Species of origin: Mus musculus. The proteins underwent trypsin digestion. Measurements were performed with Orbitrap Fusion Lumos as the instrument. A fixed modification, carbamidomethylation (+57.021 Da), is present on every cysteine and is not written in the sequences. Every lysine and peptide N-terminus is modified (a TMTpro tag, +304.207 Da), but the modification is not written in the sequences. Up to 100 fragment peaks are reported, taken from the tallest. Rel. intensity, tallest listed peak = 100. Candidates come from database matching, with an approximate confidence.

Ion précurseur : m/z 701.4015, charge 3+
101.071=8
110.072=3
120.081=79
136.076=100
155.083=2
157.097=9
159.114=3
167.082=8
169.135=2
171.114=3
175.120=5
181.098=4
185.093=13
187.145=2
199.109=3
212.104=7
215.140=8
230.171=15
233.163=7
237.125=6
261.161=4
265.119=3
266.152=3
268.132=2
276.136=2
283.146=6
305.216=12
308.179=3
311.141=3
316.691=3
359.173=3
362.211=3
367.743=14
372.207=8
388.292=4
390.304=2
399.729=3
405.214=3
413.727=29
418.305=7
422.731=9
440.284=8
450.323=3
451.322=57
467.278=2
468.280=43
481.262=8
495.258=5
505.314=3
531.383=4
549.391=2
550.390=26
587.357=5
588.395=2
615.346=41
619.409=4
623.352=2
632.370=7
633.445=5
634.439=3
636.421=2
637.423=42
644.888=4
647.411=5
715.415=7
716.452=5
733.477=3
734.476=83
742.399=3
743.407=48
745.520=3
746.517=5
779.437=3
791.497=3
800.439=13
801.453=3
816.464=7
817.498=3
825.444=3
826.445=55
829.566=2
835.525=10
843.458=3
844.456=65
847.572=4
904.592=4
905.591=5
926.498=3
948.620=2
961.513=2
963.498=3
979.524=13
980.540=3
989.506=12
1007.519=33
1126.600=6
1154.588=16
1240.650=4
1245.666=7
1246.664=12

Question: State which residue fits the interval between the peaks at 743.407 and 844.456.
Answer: A difference of 101.049 is observed; it matches threonine (T), residue mass 101.048.

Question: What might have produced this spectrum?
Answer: YFQTYFLTPSVK, probability 99%

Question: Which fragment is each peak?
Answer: 101.071 = immonium Q | 120.081 = immonium F | 136.076 = immonium Y | 157.097 = int PS-CO | 167.082 = int PS-H2O | 171.114 = int TP-CO | 181.098 = int TP-H2O | 185.093 = int PS | 187.145 = int LT-CO | 199.109 = int TP | 215.140 = int LT | 237.125 = int TY-CO | 261.161 = int FL | 265.119 = int TY | 276.136 = int FQ | 283.146 = int YF-CO | 305.216 = intact tag | 311.141 = int YF | 362.211 = int FLT | 367.743 = y4++ | 440.284 = a1 | 451.322 = y1 | 468.280 = b1 | 550.390 = y2 | 587.357 = a2 | 615.346 = b2 | 619.409 = y3-H2O | 637.423 = y3 | 715.415 = a3 | 734.476 = y4 | 743.407 = b3 | 816.464 = a4 | 826.445 = b4-H2O | 835.525 = y5 | 844.456 = b4 | 979.524 = a5 | 989.506 = b5-H2O | 1007.519 = b5 | 1126.600 = a6 | 1154.588 = b6

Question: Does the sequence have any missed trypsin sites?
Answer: No missed sites.

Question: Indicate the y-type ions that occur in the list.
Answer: y1, y2, y3, y4 and y5.

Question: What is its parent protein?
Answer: Guanine nucleotide-binding protein-like 1 (Gnl1, P36916), residues 397 to 408.

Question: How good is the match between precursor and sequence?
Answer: Against the calculated m/z of 701.3988, the error is +3.9 ppm.